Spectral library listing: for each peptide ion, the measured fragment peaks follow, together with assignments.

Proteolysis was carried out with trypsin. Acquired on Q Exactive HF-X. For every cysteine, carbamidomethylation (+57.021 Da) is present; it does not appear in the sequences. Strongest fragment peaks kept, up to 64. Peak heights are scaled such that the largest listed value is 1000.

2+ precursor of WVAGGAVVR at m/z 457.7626
[102.055, 72] [110.071, 43] [120.081, 150] [129.102, 72] [130.065, 93] [131.081, 67] [132.080, 53] [143.117, 26]
[147.112, 44] [155.081, 41] [159.076, 74] [159.091, 227](W immonium) [159.112, 36] [170.060, 152] [171.112, 58] [173.092, 136]
[173.128, 53] [175.118, 127](y1) [183.149, 350] [186.127, 111] [187.086, 86] [187.107, 121] [197.128, 30] [201.086, 42]
[201.123, 79] [211.143, 892] [213.138, 91] [219.149, 125] [227.102, 26] [229.117, 25] [241.133, 274] [247.143, 33]
[254.149, 73] [257.124, 35](int(AGGA)) [257.160, 42](y2-NH3) [258.145, 29] [258.159, 532](a2) [268.165, 33] [269.128, 52] [270.144, 57]
[272.160, 40] [286.154, 88](b2) [288.154, 96] [312.170, 46] [313.702, 31] [323.170, 48] [328.197, 29] [341.181, 165]
[344.180, 123] [356.192, 53] [358.211, 346] [359.191, 46] [416.260, 44] [429.284, 36] [440.250, 36] [449.249, 38](precursor-NH3(2+))
[501.312, 32](y5) [529.344, 29] [558.334, 219](y6) [626.396, 120] [629.371, 1000](y7) [728.440, 228](y8) [783.445, 27] [925.544, 30]
ID confidence: 0.99

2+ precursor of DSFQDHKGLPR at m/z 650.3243
[101.071, 340](Q immonium) [110.072, 395](H immonium) [120.081, 377](F immonium) [129.102, 1000] [130.086, 326] [147.113, 455] [173.128, 125] [175.119, 327](y1)
[186.124, 105] [228.098, 73] [239.150, 85] [240.134, 154] [242.150, 70] [257.161, 243] [258.145, 445] [272.172, 266](y2)
[275.171, 162] [276.135, 65] [294.148, 80] [332.124, 108](b3-H2O) [354.219, 156](y6(2+)) [361.183, 192] [442.277, 443](y4) [466.757, 80](y8-H2O(2+))
[467.248, 68](y8-NH3(2+)) [475.287, 72] [508.252, 420] [549.297, 161](y9(2+)) [570.371, 256](y5) [592.811, 253](y10(2+)) [603.314, 112] [616.291, 81]
[617.306, 106] [618.323, 190] [621.633, 200] [621.968, 385] [622.301, 246] [625.633, 69] [625.968, 224] [626.299, 146]
[631.637, 137] [631.972, 250] [632.306, 208] [636.779, 74] [637.277, 76] [641.321, 273](precursor-H2O(2+)) [652.284, 133] [667.313, 187]
[681.308, 93] [707.432, 345](y6) [729.318, 65] [729.821, 88] [738.326, 114] [738.826, 118] [744.825, 102] [753.329, 150]
[781.371, 79] [822.458, 244](y7) [855.412, 67] [858.374, 108](b7) [872.426, 119] [908.394, 143] [950.516, 132](y8) [1028.479, 92](b9)
ID confidence: 0.99

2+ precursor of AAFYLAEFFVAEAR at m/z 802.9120
[101.071, 49] [102.055, 43](E immonium) [103.054, 36] [104.053, 45] [110.071, 171] [115.087, 51](a2) [120.081, 1000](F immonium) [129.102, 431]
[130.065, 55] [136.076, 419](Y immonium) [143.081, 65](b2) [143.118, 49](int(VA-CO)) [147.113, 46] [157.133, 39](int(LA-CO)) [159.091, 65] [171.113, 50](int(VA))
[173.128, 39] [175.119, 145](y1) [185.128, 62](int(LA)) [185.165, 43] [186.124, 57] [187.108, 49] [201.087, 38](int(AE)) [211.144, 51]
[215.103, 46] [216.098, 38] [219.113, 48](int(AF)) [226.154, 74] [245.092, 55] [245.128, 153] [246.156, 180](y2) [248.161, 53]
[249.160, 78](int(YL-CO)) [256.165, 39] [277.155, 48](int(YL)) [283.144, 178](int(FY-CO)) [286.140, 52] [290.149, 386](b3) [311.138, 101](int(FY)) [328.186, 46]
[348.155, 46](int(AEF)) [348.192, 56](int(YLA)) [358.213, 61] [375.199, 60](y3) [382.175, 74](int(AFY)) [408.191, 37] [424.223, 55](int(FYL)) [425.218, 139](a4)
[446.235, 132](y4) [453.213, 69](b4) [499.192, 72] [517.206, 53] [521.275, 42] [545.304, 99](y5) [566.297, 52](b5) [692.373, 205](y6)
[839.440, 348](y7) [860.491, 41] [968.483, 385](y8) [975.517, 103] [1039.519, 769](y9) [1088.601, 37] [1152.604, 455](y10) [1315.665, 183](y11)
ID confidence: 0.99

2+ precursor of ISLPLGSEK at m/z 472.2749
[110.072, 127] [112.087, 167] [113.071, 61] [115.087, 135] [116.071, 89] [120.081, 219] [124.039, 75] [129.102, 298](y1-H2O)
[130.061, 109] [130.086, 102](y1-NH3) [136.076, 158] [144.066, 106] [147.113, 180](y1) [158.092, 360] [171.113, 81] [173.129, 210](a2)
[175.119, 690] [183.113, 190](b2-H2O) [183.149, 90] [187.108, 93] [189.087, 90] [199.108, 75] [201.123, 449](b2) [202.119, 101]
[210.087, 74] [211.108, 64] [211.144, 84] [226.119, 155] [227.113, 142] [229.118, 112] [244.141, 191] [245.124, 701]
[246.181, 55] [262.153, 55] [284.197, 55] [288.203, 78] [296.197, 84](b3-H2O) [298.140, 80] [315.676, 217](y6(2+)) [325.187, 95]
[329.195, 99] [343.209, 103] [355.197, 55](int(PLGS)) [361.220, 96] [388.230, 60] [412.219, 55] [420.209, 199](y4) [437.214, 56]
[454.241, 331] [455.225, 116] [484.240, 82](int(PLGSE)) [490.262, 162] [501.315, 125] [532.273, 60] [533.294, 126](y5) [585.233, 90]
[589.330, 121] [612.336, 90](y6-H2O) [630.346, 1000](y6) [645.359, 57] [671.421, 146] [722.292, 53] [743.431, 226](y7) [830.463, 326](y8)
ID confidence: 0.99